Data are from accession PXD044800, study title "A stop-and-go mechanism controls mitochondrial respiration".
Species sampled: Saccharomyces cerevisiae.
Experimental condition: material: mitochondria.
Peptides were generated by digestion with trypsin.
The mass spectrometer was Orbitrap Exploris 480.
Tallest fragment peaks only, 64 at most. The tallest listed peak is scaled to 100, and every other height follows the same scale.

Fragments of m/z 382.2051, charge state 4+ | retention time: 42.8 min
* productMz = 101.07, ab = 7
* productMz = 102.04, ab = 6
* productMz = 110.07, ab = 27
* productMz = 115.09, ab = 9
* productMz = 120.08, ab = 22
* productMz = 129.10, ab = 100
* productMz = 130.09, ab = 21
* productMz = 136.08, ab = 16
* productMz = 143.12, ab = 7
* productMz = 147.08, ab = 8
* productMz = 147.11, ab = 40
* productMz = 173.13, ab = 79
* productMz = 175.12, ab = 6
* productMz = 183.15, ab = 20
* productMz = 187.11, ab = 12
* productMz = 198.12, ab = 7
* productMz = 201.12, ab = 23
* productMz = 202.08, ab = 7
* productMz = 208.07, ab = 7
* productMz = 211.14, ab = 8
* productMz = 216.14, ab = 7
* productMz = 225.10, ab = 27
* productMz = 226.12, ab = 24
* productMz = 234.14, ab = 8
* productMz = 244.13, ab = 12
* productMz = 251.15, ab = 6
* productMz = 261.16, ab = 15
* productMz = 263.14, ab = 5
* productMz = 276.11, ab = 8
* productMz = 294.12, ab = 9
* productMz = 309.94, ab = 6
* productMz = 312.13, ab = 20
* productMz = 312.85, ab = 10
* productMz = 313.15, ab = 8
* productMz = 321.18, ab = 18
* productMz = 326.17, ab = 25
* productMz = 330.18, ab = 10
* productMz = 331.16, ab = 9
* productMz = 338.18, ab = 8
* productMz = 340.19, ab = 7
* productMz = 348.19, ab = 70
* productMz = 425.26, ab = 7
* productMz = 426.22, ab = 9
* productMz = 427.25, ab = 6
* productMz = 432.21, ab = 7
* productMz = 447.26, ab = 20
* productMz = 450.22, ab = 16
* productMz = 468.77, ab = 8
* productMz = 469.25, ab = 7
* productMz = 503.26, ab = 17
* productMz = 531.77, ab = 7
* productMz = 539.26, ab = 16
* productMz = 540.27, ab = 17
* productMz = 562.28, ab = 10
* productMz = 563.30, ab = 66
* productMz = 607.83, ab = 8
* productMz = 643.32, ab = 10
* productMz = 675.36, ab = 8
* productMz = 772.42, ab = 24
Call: SSHLNSKPLDVSNK
Match probability: 0.99
PTMs: none
Monoisotopic mass: 1524.7896 Da
Matched intensity: 49%
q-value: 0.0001
Protein: Protein CBP3, mitochondrial (CBP3, P21560)
Stretches of unproven order: S1-H3, L4-N5, S6-K7
Peak identities: immonium H at 110.07; y1-H2O at 129.10; y1-NH3 at 130.09; a2 at 147.08; y1 at 147.11; y2-NH3 at 244.13; y2 at 261.16; b3-H2O at 294.12; b3 at 312.13; internal PLD at 326.17; y3-H2O at 330.18; y3-NH3 at 331.16; y6(2+) at 338.18; y3 at 348.19; b8(2+) at 426.22; y4 at 447.26; b10-NH3(2+) at 531.77; b5 at 539.26; b10(2+) at 540.27; y5 at 562.28; y11(2+) at 607.83; y6 at 675.36; y7 at 772.42